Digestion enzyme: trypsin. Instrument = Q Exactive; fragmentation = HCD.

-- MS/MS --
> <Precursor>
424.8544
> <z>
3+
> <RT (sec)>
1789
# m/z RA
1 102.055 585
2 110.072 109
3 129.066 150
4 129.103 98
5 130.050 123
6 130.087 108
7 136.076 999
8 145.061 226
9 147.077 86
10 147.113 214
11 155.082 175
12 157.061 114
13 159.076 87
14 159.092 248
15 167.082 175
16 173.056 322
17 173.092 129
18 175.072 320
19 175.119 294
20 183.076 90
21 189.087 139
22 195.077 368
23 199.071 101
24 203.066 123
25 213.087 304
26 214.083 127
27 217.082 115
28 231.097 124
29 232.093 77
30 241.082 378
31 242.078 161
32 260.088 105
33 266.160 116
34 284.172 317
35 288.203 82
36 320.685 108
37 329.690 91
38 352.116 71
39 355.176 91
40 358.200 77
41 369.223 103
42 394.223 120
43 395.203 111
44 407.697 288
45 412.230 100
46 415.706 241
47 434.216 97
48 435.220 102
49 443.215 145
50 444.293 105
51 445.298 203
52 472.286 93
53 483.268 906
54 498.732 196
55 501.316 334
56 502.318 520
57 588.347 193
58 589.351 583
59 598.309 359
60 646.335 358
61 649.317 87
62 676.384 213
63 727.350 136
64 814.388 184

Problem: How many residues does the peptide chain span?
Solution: Peptide length = 10 residues.

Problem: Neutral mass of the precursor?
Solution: First m/z − 1.00728, then × 3: 1271.541 Da.

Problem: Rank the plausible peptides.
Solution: EEEASEWQHK
Assignment confidence: 99%
Other candidates: nothing close

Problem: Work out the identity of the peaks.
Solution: 102.055 [a1+]; 241.082 [b2-H2O+]; 598.309 [y4+]; 284.172 [y2+]; 407.697 [y6++]; 159.092 [imm(W)]; 147.113 [y1+]; 498.732 [y8-H2O++]; 814.388 [y6+]; 443.215 [y7++]; 727.350 [y5+]; 231.097 [a2+]; 394.223 [y3-H2O+]; 266.160 [y2-H2O+]; 395.203 [y3-NH3+]; 110.072 [imm(H)]; 130.087 [y1-NH3+]; 412.230 [y3+]; 129.103 [y1-H2O+]; 355.176 [y5-H2O++]

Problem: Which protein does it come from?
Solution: Radixin (RDX, Q9PU45, Gallus gallus), residues 439 to 448.